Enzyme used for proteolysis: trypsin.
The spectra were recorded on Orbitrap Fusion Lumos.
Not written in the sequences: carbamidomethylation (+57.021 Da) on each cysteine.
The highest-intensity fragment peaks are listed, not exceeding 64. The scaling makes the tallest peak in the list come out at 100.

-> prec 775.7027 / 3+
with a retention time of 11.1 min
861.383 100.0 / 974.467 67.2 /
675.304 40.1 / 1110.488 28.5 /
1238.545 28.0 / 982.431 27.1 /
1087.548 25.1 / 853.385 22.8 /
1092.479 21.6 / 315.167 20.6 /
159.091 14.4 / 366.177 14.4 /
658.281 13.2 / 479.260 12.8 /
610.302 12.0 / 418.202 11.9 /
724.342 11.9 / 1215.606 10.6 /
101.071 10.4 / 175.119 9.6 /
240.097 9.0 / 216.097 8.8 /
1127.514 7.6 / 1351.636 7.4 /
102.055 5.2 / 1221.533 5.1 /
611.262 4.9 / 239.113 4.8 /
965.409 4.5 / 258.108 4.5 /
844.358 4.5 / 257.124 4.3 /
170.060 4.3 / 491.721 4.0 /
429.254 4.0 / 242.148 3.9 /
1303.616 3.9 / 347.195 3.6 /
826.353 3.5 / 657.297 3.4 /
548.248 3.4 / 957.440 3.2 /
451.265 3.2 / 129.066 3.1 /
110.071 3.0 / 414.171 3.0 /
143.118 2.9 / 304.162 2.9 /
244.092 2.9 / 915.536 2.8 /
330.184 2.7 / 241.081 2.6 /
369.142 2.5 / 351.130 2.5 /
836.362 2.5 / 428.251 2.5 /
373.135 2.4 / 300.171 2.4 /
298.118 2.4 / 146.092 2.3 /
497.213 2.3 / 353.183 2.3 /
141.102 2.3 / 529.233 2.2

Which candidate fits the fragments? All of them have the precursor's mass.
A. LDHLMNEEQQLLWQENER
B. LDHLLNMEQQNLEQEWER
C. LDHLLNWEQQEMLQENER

Option A, LDHLMNEEQQLLWQENER.

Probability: 99%
Ions assigned: 101.07: imm(Q), 102.06: imm(E), 110.07: imm(H), 159.09: imm(W), 175.12: y1, 216.10: int(NE-CO), 240.10: int(EQ-H2O), 242.15: int(QL), 244.09: int(NE), 257.12: int(QQ), 258.11: int(EQ), 300.17: int(LW), 304.16: y2, 366.18: b3, 373.14: int(NEE), 418.20: y3, 451.27: a4, 479.26: b4, 491.72: b8++, 529.23: y4-H2O, 610.30: b5, 611.26: b10-NH3++, 657.30: y5-H2O, 658.28: y5-NH3, 675.30: y5, 724.34: b6, 836.36: b7-NH3, 844.36: y6-NH3, 853.39: b7, 861.38: y6, 957.44: y7-NH3, 965.41: b8-NH3, 974.47: y7, 982.43: b8, 1087.55: y8, 1092.48: b9-H2O, 1110.49: b9, 1215.61: y9, 1238.55: b10, 1351.64: b11